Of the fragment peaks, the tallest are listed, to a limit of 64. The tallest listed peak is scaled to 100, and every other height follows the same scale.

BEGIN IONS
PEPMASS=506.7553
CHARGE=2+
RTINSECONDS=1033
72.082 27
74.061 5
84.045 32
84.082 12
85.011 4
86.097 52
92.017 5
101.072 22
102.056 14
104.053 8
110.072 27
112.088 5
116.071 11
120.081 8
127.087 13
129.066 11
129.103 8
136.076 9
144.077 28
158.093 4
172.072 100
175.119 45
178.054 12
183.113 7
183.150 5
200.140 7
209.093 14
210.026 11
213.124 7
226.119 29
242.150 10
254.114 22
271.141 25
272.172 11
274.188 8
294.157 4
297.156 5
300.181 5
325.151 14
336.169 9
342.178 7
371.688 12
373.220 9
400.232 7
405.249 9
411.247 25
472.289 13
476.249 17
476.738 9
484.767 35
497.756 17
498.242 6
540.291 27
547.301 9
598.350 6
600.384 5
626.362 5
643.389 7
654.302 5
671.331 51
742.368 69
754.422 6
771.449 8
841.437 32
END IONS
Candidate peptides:
- [+43.0058]-QVAMEHVR (85%)
- other (15%)
Modified residues: carbamylation on the N-terminus
Monoisotopic mass: 1011.4920 Da
Error: +4.0 ppm
Intensity explained: 59%
Bonds covered: 7 of 7
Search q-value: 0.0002
Protein's organism: Candidatus Nitrospira
Neutral mass: 1011.496 Da
Order not fixed by the main ion series: none
Identified fragments: {"immonium V": 72.082, "immonium E-H2O": 84.045, "immonium Q": 101.072, "immonium E": 102.056, "immonium M": 104.053, "immonium H": 110.072, "immonium R-NH3": 112.088, "a1": 144.077, "y1-NH3": 158.093, "b1": 172.072, "y1": 175.119, "b2-NH3": 254.114, "b2": 271.141, "y2": 274.188, "b3-NH3": 325.151, "y5^2": 336.169, "b3": 342.178, "y6^2": 371.688, "y3": 411.247, "parent-NH3^2": 498.242, "y4": 540.291, "y5-NH3": 654.302, "y5": 671.331, "y6": 742.368, "y7": 841.437}

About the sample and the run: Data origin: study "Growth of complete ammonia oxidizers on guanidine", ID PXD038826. Organism: Candidatus Nitrospira inopinata. The sample was digested using trypsin. Instrument used: Q Exactive HF. Fragmentation used: HCD.